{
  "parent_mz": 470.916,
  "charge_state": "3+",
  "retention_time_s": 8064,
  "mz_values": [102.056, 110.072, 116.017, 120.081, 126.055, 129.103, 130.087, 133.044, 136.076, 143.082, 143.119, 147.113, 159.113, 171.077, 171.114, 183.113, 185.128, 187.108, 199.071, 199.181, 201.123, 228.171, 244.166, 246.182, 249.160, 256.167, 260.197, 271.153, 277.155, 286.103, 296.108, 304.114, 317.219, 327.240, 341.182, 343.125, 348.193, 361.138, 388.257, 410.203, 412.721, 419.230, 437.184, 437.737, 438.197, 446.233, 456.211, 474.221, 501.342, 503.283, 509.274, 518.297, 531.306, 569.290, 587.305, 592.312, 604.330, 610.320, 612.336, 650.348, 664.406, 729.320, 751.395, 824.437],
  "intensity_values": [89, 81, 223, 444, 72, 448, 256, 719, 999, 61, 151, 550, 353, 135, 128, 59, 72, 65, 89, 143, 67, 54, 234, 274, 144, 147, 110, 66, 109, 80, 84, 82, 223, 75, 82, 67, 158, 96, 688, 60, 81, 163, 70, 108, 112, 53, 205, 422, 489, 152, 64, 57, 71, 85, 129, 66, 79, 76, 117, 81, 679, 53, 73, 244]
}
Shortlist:
1) LGSTDLC[Carbamidomethyl]YIAAVK, 0.99
Mods: carbamidomethylation on C7
Intensity explained: 72%
Species: Homo sapiens
Neutral mass: 1409.726 Da
Stretches of unproven order: L1-G2, S3-D5
Peak assignments: 147.11 y1, 246.18 y2, 317.22 y3, 159.11 y3++, 388.26 y4, 501.34 y5, 664.41 y6, 824.44 y7, 412.72 y7++, 171.11 b2, 474.22 b5, 587.31 b6, 129.10 y1-H2O, 130.09 y1-NH3, 228.17 y2-H2O, 341.18 b4-H2O, 456.21 b5-H2O, 569.29 b6-H2O, 729.32 b7-H2O, 143.12 a2, 143.08 int. AA, 185.13 int. IA, 249.16 int. YI-CO, 256.17 int. IAA, 277.16 int. YI, 286.10 int. STD-H2O, 304.11 int. STD, 348.19 int. YIA, 361.14 int. GSTD, 419.23 int. YIAA, 437.18 int. LC[Carbamidomethyl]Y, 133.04 imm(C(cam)), 136.08 imm(Y)

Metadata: Organism: Homo sapiens. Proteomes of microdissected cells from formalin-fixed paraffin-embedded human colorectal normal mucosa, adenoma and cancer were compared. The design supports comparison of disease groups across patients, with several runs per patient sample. Digested with trypsin. The spectra were recorded with HCD fragmentation.